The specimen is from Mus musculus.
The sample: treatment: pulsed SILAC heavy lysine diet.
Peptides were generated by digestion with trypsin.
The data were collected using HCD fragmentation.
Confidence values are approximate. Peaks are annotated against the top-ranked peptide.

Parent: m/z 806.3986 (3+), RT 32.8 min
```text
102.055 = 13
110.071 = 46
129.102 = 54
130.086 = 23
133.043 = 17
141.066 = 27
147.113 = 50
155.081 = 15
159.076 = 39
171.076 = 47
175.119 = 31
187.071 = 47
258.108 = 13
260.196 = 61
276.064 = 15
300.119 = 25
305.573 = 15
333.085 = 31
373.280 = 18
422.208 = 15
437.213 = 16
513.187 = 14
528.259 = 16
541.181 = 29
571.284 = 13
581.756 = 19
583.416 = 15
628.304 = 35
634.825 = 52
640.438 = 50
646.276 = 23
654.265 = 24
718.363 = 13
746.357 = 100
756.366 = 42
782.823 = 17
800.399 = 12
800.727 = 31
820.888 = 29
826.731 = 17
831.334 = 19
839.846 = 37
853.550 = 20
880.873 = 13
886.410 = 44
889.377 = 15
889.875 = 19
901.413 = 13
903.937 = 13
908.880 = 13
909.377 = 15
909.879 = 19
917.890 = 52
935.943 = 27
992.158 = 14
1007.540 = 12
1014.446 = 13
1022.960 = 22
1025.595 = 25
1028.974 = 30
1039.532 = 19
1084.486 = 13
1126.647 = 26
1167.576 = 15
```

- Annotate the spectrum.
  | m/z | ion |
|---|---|
| 147.113 | y1 |
| 260.196 | y2 |
| 373.280 | y3 |
| 583.416 | y5 |
| 640.438 | y6 |
| 853.550 | y8 |
| 1025.595 | y10 |
| 1126.647 | y11 |
| 1007.540 | y18^2 |
| 276.064 | b2 |
| 333.085 | b3 |
| 541.181 | b5 |
| 654.265 | b6 |
| 581.756 | b10^2 |
| 646.276 | b11^2 |
| 782.823 | b14^2 |
| 839.846 | b15^2 |
| 889.377 | b16^2 |
| 917.890 | b17^2 |
| 1022.960 | b19^2 |
| 129.102 | y1-H2O |
| 130.086 | y1-NH3 |
| 901.413 | b8-H2O |
| 831.334 | b15-NH3^2 |
| 880.873 | b16-NH3^2 |
| 908.880 | b17-H2O^2 |
| 909.377 | b17-NH3^2 |
| 1014.446 | b19-NH3^2 |
| 133.043 | a1 |
| 513.187 | a5 |
| 800.399 | precursor-H2O^3 |
| 800.727 | precursor-NH3^3 |
| 141.066 | int. TG-H2O |
| 155.081 | int. GP |
| 159.076 | int. TG |
| 102.055 | imm. E |
| 110.071 | imm. H |
| 889.875 | b16^2 M+1 |
| 909.879 | b17-NH3^2 M+1 |

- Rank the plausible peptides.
  C(+57.02)DGAHIKHNEETGDNVGPLIIK
Confidence in the match: 0.99

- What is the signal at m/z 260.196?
  The ion y2 accounts for m/z 260.196: the last 2 residues (IK), charge 1+.

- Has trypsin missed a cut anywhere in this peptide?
  1, C-terminal to K7.

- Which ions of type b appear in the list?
  b2, b3, b5, b6, b10, b11, b14, b15, b16, b17 and b19.